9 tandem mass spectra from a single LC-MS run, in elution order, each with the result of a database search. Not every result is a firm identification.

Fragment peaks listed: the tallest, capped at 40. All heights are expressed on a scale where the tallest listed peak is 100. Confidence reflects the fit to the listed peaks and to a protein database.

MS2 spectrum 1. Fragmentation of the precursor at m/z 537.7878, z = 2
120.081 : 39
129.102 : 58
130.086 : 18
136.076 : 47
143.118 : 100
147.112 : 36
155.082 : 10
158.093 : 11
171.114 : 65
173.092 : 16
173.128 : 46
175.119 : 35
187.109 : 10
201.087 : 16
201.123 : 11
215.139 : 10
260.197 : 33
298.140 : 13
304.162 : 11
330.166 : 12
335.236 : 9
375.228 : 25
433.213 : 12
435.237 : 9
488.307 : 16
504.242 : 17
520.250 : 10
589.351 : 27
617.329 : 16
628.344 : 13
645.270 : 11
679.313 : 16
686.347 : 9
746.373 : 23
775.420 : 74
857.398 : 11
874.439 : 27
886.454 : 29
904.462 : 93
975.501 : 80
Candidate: VAEGQ[Deamidated]TLDLK, probable, 95%
Intensity explained: 63%
Bonds covered: 8 of 9
Order not shown by the fragments: G4-Q5
Annotated peaks: y1-H2O 129.102, y1-NH3 130.086, a2 143.118, y1 147.112, b2 171.114, int AE-CO 173.092, int AE 201.087, int TL 215.139, y2 260.197, int TLD 330.166, y3 375.228, y4 488.307, y5 589.351, y7 775.420, y8-H2O 886.454, y8 904.462, y9 975.501

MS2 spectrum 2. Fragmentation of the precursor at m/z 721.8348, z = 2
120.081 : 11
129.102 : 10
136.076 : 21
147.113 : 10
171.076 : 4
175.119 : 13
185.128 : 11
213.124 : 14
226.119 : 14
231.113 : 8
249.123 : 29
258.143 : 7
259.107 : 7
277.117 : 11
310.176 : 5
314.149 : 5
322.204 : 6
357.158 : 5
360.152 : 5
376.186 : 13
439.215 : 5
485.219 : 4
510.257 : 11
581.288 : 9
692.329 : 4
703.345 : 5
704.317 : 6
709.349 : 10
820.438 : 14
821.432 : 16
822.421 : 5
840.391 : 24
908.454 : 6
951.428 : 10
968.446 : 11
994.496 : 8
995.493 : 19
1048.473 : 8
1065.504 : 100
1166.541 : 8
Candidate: EFTPQMQAAYQ[Deamidated]K, confident, 98%
Intensity explained: 68%
Bonds covered: 9 of 11
Order not shown by the fragments: E1-F2, Y10-Q11
Annotated peaks: immonium F 120.081, y1-H2O 129.102, immonium Y 136.076, y1 147.113, int PQ 226.119, a2 249.123, y2-H2O 258.143, b2-H2O 259.107, b2 277.117, int PQM 357.158, b3-H2O 360.152, y3 439.215, int PQMQ 485.219, y4 510.257, y5 581.288, y6-NH3 692.329, y6 709.349, y7 840.391, y8-NH3 951.428, y8 968.446, y9-NH3 1048.473, y9 1065.504, y10 1166.541

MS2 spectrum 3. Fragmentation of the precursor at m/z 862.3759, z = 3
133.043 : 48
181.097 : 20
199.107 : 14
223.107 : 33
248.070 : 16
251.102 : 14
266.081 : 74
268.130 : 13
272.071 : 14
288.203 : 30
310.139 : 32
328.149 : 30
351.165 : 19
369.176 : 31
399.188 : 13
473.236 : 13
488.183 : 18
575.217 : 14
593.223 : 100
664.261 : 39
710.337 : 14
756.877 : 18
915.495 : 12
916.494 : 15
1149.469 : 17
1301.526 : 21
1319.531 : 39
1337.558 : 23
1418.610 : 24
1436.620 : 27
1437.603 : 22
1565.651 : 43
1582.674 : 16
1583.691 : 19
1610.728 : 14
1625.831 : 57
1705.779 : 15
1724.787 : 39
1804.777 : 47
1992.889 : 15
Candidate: SYSC[Carbamidomethyl]QVTHEGSTVEK[Formyl]TVAPTEC[Carbamidomethyl]S, possible, 40%
Annotated peaks: immonium C(cam) 133.043, int PT-H2O 181.097, int PT 199.107, a2 223.107, y2-H2O 248.070, b2 251.102, y2 266.081, a3 310.139, int PTE 328.149, int APTE 399.188, int PTEC[Carbamidomethyl] 488.183, y5-H2O 575.217, y5 593.223, y6 664.261, b10 1149.469, b12-H2O 1319.531, b12 1337.558, b13-H2O 1418.610, b13 1436.620, b14 1565.651, b16-H2O 1804.777, b18 1992.889

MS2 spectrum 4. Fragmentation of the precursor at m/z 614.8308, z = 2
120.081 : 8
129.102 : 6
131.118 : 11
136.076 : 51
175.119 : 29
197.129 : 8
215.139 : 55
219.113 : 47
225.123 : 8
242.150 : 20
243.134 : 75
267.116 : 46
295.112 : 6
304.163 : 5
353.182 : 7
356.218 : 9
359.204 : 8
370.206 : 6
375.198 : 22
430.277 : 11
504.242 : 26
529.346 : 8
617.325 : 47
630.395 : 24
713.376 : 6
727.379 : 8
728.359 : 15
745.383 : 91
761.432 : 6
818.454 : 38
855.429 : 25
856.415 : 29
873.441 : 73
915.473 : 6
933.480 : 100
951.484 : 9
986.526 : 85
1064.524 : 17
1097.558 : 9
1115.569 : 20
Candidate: LELQQLQ[Deamidated]AER, confident, 99%
Intensity explained: 61%
Bonds covered: 9 of 9
Order not shown by the fragments: none
Annotated peaks: y1 175.119, a2 215.139, b2-H2O 225.123, int LQ 242.150, b2 243.134, y2 304.163, b3 356.218, int LQQ 370.206, y3 375.198, y4 504.242, y5 617.325, y6-H2O 727.379, y6-NH3 728.359, y6 745.383, y7-H2O 855.429, y7-NH3 856.415, y7 873.441, y8 986.526, y9-H2O 1097.558, y9 1115.569

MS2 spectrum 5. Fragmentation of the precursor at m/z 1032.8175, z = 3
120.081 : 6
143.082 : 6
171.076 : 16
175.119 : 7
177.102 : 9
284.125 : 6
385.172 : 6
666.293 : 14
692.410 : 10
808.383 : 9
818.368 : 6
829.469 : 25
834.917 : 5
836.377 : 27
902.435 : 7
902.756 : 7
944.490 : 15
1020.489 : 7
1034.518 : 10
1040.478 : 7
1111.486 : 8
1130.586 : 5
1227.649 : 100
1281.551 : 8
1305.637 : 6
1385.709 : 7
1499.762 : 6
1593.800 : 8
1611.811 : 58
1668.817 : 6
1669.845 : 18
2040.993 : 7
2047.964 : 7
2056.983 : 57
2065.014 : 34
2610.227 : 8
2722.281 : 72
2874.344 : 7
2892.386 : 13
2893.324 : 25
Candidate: GFP[Oxidation]GP[Oxidation]P[Oxidation]GPDGLP[Oxidation]GSMGP[Oxidation]P[Oxidation]GTPSVDHGFLVTR, unlikely, 15%; alternatively GFP[Oxidation]GPP[Oxidation]GP[Oxidation]DGLP[Oxidation]GSMGP[Oxidation]P[Oxidation]GTPSVDHGFLVTR, unlikely, 15%
The peaks do not settle the modification site.
Annotated peaks (top candidate): immonium F 120.081, int P[Oxidation]G-CO 143.082, int P[Oxidation]G 171.076, y1 175.119, a2 177.102, int P[Oxidation]GP[Oxidation] 284.125, int P[Oxidation]P[Oxidation]GT 385.172, y6 692.410, y7 829.469, y16++ 834.917, y8 944.490, y20-NH3++ 1020.489, b11 1040.478, y10 1130.586, y11 1227.649, y13 1385.709, y15-H2O 1593.800, y15 1611.811, y16 1668.817, y20 2056.983, y27 2722.281, y29-H2O 2874.344, y29 2892.386

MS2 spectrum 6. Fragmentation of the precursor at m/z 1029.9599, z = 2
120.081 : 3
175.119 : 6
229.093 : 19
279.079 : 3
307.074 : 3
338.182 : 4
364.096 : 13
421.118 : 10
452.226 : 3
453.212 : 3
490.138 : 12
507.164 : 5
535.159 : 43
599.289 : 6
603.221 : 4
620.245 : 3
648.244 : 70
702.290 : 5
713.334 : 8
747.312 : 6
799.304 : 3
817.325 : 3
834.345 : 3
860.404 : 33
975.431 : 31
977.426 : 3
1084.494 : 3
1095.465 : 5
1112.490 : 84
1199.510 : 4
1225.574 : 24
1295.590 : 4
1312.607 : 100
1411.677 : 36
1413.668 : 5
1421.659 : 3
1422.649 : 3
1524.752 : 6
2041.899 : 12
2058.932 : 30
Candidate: C[Pyro-carbamidomethyl]YGGNLVSIHDFNFNYR, likely, 75%
Annotated peaks: immonium F 120.081, y1 175.119, int GGN 229.093, a2 279.079, b2 307.074, y2 338.182, b3 364.096, b4 421.118, y3 452.226, int SIHD 453.212, a5 507.164, b5 535.159, y4 599.289, a6 620.245, b6 648.244, y5 713.334, b7 747.312, b8-NH3 817.325, b8 834.345, y6 860.404, y7 975.431, b10 1084.494, y8-NH3 1095.465, y8 1112.490, b11 1199.510, y9 1225.574, y10-NH3 1295.590, y10 1312.607, y11 1411.677, y12 1524.752

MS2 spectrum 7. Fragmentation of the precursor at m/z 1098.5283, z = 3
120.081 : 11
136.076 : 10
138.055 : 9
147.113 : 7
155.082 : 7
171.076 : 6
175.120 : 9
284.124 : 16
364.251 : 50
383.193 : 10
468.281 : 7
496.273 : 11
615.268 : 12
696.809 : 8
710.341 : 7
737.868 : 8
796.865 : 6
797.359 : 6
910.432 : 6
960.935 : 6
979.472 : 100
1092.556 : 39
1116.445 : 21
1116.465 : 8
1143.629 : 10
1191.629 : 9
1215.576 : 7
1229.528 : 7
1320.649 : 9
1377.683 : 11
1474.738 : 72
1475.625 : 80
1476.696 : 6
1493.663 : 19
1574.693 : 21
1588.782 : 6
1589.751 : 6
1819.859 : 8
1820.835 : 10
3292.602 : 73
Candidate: PSSSVM[Oxidation]NMHEIYTVLNPGEVLPTAFEASEK, possible, 55%; alternatively PSSSVMNM[Oxidation]HEIYTVLNPGEVLPTAFEASEK, unlikely, 25%; alternatively P[Oxidation]SSSVMNMHEIYTVLNPGEVLPTAFEASEK, unlikely, 10%
The peaks do not settle the modification site.
Annotated peaks (top candidate): immonium F 120.081, immonium Y 136.076, y1 147.113, int PG 155.082, int PGE 284.124, int PGEV 383.193, int PGEVL 496.273, b11++ 615.268, b12++ 696.809, y6 710.341, y14++ 737.868, b14++ 796.865, b14++ isotope 797.359, b16++ 910.432, y9 979.472, y10 1092.556, b10 1116.445, y11 1191.629, b11 1229.528, y12 1320.649, y13 1377.683, y14 1474.738, b13-H2O 1475.625, b13 1493.663, b14-H2O 1574.693, y15 1588.782, y29-H2O++ 1589.751, b16 1819.859

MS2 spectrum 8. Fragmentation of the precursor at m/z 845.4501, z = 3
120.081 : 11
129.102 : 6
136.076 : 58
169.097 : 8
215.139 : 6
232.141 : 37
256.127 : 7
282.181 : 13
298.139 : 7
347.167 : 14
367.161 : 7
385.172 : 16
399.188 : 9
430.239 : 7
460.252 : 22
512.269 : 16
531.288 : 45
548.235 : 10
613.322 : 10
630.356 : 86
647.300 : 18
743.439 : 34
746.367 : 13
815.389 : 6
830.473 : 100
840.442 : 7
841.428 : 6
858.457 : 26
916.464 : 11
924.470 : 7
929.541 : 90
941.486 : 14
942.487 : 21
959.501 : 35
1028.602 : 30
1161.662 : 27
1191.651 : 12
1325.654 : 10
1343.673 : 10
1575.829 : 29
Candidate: N[Deamidated]SITLTNLTPGTEYVVSIVALN[Deamidated]GR, confident, 98%
Intensity explained: 86%
Bonds covered: 12 of 23
Order not shown by the fragments: N1-L8, P10-E13, G23-R24
Annotated peaks: immonium Y 136.076, int IT 215.139, y2 232.141, int TPG 256.127, b3-H2O 298.139, y3 347.167, int PGTE 385.172, b4-H2O 399.188, y4 460.252, b5-H2O 512.269, y5 531.288, int PGTEY 548.235, b6-H2O 613.322, y6 630.356, int PGTEYV 647.300, y7 743.439, y8 830.473, b8-H2O 840.442, b8-NH3 841.428, b8 858.457, y9 929.541, b9-H2O 941.486, b9-NH3 942.487, b9 959.501, y10 1028.602, b13-H2O 1325.654, b13 1343.673, y15 1575.829

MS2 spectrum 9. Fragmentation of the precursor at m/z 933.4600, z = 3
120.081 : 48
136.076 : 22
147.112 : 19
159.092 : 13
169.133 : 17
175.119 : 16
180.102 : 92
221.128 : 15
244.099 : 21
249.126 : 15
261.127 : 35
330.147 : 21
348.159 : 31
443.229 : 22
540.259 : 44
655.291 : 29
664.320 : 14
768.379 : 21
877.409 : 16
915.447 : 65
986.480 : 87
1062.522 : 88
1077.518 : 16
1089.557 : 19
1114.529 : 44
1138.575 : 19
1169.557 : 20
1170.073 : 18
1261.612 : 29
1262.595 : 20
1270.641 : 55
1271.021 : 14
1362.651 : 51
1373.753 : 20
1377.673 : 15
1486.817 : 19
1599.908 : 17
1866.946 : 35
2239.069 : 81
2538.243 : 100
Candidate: IM[Oxidation]SLVDPNH[Carbamidomethyl]SGLVTFQAFIDFMSR, likely, 65%
Annotated peaks: immonium F 120.081, y1 175.119, int TF-CO 221.128, int TF 249.126, b2 261.127, b3-H2O 330.147, b3 348.159, b4-H2O 443.229, y4 540.259, y5 655.291, y6 768.379, y7 915.447, y8 986.480, y18++ 1062.522, y9 1114.529, y20++ 1169.557, y10 1261.612, y11 1362.651, y19 2239.069, y22 2538.243

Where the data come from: Material from Homo sapiens was analysed. Sample details: material: laser-microdissected glomeruli (FFPE kidney biopsy). For digestion, trypsin was used.